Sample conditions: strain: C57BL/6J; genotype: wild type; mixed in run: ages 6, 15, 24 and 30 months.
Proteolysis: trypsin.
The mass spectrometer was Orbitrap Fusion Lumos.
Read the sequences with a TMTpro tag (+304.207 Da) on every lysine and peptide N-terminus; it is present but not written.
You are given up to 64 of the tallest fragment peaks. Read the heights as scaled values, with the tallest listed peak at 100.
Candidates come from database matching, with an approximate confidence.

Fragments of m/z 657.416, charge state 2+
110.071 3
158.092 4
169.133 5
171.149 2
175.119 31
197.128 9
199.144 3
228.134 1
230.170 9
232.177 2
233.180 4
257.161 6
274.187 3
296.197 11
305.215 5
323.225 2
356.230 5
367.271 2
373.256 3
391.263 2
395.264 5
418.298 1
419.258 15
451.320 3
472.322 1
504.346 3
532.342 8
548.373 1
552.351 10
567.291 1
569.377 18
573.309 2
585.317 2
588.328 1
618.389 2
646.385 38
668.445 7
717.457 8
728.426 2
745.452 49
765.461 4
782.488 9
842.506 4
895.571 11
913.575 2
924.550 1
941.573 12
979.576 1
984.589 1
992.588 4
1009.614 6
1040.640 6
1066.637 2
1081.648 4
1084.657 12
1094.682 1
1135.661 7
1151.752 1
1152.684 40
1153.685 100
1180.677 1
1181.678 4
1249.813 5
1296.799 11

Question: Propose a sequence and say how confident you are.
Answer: NLNVPVVVR
Confidence in the match: 99%
Runners-up: n/a

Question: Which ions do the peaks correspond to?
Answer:
- b4, 745.452
- b3, 646.385
- y1, 175.119
- y5, 569.377
- b1, 419.258
- b6, 941.573
- y8, 895.571
- internal VPV, 296.197
- y5-NH3, 552.351
- y7, 782.488
- internal VP, 197.128
- a4, 717.457
- b2, 532.342
- y6, 668.445
- y2-NH3, 257.161
- b7, 1040.640
- y3-NH3, 356.230
- internal VPVV, 395.264
- intact tag, 305.215
- internal VP-CO, 169.133
- b5, 842.506
- y7-NH3, 765.461
- y1-NH3, 158.092
- a2, 504.346
- y2, 274.187
- y3, 373.256
- internal VV, 199.144
- a1, 391.263
- a6, 913.575
- a3, 618.389
- internal VV-CO, 171.149
- b4-NH3, 728.426
- b6-NH3, 924.550
- internal LN, 228.134
- y4, 472.322

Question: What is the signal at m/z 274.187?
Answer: mz=274.187; ion=y2; description=the last 2 residues (VR), charge 1+